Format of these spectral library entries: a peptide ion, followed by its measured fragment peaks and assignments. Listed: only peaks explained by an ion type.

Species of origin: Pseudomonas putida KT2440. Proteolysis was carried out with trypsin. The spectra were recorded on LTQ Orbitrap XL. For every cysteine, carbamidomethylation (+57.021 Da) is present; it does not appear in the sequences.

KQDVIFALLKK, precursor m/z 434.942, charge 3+
120.08,100% <b(2)-H2O^2>
129.10,73% <y(1)-H2O>
130.09,3% <y(1)-NH3>
147.11,15% <y(1)>
275.21,7% <y(2)>
388.29,3% <y(3)>
471.25,25% <b(4)>
501.37,13% <y(4)>
572.41,22% <y(5)>
584.34,21% <b(5)>
719.48,21% <y(6)>
Confidence in the match: 99%